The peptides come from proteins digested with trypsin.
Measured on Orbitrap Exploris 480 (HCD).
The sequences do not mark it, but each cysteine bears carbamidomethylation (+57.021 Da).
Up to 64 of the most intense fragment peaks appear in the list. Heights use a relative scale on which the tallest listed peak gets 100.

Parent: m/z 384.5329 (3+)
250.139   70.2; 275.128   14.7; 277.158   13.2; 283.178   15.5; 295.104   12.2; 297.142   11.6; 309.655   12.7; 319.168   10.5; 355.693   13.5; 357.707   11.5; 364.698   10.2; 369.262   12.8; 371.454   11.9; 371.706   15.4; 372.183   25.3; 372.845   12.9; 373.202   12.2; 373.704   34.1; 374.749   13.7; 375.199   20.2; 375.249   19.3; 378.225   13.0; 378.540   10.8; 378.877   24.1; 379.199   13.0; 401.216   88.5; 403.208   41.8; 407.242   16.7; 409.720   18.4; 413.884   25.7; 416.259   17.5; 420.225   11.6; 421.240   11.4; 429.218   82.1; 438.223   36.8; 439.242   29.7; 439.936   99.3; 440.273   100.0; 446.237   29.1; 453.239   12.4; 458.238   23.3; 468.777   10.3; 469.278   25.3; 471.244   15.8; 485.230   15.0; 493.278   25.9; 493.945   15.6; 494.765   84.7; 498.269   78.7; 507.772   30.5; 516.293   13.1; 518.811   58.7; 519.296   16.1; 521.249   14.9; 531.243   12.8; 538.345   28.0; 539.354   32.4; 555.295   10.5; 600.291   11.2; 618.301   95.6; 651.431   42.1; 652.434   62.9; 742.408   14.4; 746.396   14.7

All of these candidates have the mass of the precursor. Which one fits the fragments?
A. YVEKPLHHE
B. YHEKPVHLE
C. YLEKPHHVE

C fits best. Per candidate, the matched b and y ions number 1 for A, 1 for B and 9 for C.

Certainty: almost certain, 99%
Fragment matches: b2 (277.158), y5²⁺ (309.655), y6-H2O²⁺ (364.698), y6²⁺ (373.704), y7-H2O²⁺ (429.218), y7²⁺ (438.223), b7²⁺ (453.239), y8²⁺ (494.765), y4 (521.249), y5-H2O (600.291), y5 (618.301), y6 (746.396)